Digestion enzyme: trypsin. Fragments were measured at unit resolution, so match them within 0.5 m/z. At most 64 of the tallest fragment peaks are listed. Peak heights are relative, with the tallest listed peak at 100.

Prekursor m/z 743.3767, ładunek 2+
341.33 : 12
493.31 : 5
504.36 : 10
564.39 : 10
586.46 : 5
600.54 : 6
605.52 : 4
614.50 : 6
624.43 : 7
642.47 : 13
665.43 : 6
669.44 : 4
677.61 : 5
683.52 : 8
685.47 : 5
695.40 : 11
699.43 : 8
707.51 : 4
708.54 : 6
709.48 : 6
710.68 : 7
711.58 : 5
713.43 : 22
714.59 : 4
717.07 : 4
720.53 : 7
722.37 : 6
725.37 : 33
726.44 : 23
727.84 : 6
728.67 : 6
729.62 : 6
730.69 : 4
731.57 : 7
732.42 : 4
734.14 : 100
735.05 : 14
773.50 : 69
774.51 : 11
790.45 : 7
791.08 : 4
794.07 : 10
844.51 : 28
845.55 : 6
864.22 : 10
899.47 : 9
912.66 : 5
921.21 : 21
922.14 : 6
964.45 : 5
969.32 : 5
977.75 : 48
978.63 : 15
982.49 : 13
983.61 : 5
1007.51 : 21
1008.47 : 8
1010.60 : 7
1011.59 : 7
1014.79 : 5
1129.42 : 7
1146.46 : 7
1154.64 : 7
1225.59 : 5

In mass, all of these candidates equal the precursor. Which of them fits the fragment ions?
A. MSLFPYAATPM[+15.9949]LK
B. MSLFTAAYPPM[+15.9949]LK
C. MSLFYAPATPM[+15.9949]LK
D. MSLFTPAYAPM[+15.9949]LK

Which one? C, MSLFYAPATPM[+15.9949]LK.

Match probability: 0.99
Fragment matches: 734.14 = p-H2O 2+; 773.50 = y7; 844.51 = y8; 713.43 = b6; 1007.51 = y9; 982.49 = b9; 642.47 = b5; 695.40 = b6-H2O; 774.51 = y7 13C; 504.36 = y4; 1008.47 = y9 13C; 624.43 = b5-H2O; 1154.64 = y10; 845.55 = y8 13C; 964.45 = b9-H2O; 983.61 = b9 13C; 714.59 = b6 13C; 605.52 = y5